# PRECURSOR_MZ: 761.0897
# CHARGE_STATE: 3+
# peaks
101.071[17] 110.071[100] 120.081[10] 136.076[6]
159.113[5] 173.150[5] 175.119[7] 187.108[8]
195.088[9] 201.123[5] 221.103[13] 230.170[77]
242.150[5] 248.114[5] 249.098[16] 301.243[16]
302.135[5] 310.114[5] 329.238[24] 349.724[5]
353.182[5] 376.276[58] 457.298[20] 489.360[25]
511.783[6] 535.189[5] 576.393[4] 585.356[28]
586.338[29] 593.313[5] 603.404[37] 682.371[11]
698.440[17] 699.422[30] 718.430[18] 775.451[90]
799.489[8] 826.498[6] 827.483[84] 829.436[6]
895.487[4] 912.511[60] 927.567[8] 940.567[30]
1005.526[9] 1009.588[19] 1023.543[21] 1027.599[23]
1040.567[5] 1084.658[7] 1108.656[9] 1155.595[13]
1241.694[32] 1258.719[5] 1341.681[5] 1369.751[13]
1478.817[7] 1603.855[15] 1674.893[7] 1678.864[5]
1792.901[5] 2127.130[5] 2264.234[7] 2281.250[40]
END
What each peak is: y(1) (376.276); y(2) (489.360); y(3) (603.404); y(4) (718.430); y(5) (775.451); y(6) (912.511); y(7) (1040.567); y(8) (1155.595); b(1) (329.238); b(2) (457.298); b(3) (585.356); b(4) (698.440); b(5) (827.483); b(6) (940.567); b(7) (1027.599); b(9) (1241.694); b(10) (1369.751); b(13) (1678.864); b(14) (1792.901); y(6)-NH3 (895.487); y(7)-NH3 (1023.543); y(7)-H2O^2+ (511.783); b(7)-H2O (1009.588); b(8)-H2O (1108.656); a(1) (301.243); a(5) (799.489); prec (2281.250); SV-CO internal (159.113); SV internal (187.108); HG internal (195.088); IS internal (201.123); QL internal (242.150); SVD internal (302.135); HGD internal (310.114); imm(Q) (101.071); imm(H) (110.071); whole tag (230.170)
First choice: (+229.16)-VQQLQ(+0.98)ISVDQHGDNLK(+229.16) (fairly high); alternatively (+229.16)-VQQ(+0.98)LQISVDQHGDNLK(+229.16) (very low)
Positional isomers that this scan does not fully resolve.
Modifications: a TMT 6/10/11-plex tag on the N-terminus, deamidation on Q5 and a TMT 6/10/11-plex tag on K16
Calculated mass: 2280.2480 Da
Share of listed intensity explained: 80%
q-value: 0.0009
Protein match: Keratin, type II cytoskeletal 4 (KRT4, P19013)
Protein positions: 334-349
Residues whose order the peaks leave open: none

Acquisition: The specimen is from Homo sapiens. Recorded for this sample: material: esophageal biopsy; multiplexed: Barrett's esophagus, paired adjacent normal and non-Barrett's control biopsies. The proteins underwent trypsin digestion. The instrument used was Q Exactive HF-X. Where isotope peaks gave a fragment's charge, it was converted to its singly charged m/z.